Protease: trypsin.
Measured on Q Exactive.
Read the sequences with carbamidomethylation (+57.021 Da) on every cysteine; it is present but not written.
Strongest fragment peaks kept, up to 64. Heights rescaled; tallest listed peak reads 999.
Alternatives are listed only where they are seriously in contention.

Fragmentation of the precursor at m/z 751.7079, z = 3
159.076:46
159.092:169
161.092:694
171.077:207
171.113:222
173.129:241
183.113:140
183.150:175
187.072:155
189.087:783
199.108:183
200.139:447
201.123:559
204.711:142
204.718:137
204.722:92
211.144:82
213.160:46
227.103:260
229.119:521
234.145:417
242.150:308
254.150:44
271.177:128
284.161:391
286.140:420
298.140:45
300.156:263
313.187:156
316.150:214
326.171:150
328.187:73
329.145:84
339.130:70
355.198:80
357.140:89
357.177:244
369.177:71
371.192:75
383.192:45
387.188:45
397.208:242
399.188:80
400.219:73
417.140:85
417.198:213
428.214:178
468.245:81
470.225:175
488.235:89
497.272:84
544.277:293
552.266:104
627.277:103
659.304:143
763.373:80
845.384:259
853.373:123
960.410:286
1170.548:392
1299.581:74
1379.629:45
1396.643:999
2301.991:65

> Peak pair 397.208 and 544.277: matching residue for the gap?
The peaks are 147.069 apart, matching phenylalanine (F) with residue mass 147.068.

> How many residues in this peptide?
The peptide has 20 residues.

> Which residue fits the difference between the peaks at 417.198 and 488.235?
gap=71.037; residue=alanine (A); residue mass=71.037

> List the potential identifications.
TSLDAVAAKPEPIDWDFYSK
P(correct): 99%
Next best: -

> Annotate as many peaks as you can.
int DA-CO (159.076), W immonium (159.092), a2 (161.092), b2-H2O (171.077), int AV (171.113), int SL-CO (173.129), int SL-H2O (183.113), int PI-CO (183.150), int DA (187.072), b2 (189.087), y3^2 (199.108), int AK (200.139), int SL (201.123), int PI (211.144), int PE (227.103), int LD (229.119), y2 (234.145), int AVA (242.150), int AAK (271.177), b3-H2O (284.161), int DAV (286.140), int SLD-H2O (298.140), int LDA (300.156), int AVAA (313.187), int SLD (316.150), int PID (326.171), int KPE (355.198), int DAVA (357.177), int SLDA (387.188), y3 (397.208), b4-H2O (399.188), int DWD (417.140), b4 (417.198), b5-H2O (470.225), b5 (488.235), y4 (544.277), int PEPID (552.266), int PIDWD (627.277), y5 (659.304), y6 (845.384), y7 (960.410), y9 (1170.548), y10 (1299.581), y11 (1396.643)

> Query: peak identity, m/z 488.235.
The signal at m/z 488.235 is annotated b5: the first 5 residues (TSLDA), charge 1+.

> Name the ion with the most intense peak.
For m/z 1396.643, the assignment is y11: the last 11 residues (PEPIDWDFYSK), charge 1+.

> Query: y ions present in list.
y2, y3, y4, y5, y6, y7, y9, y10 and y11.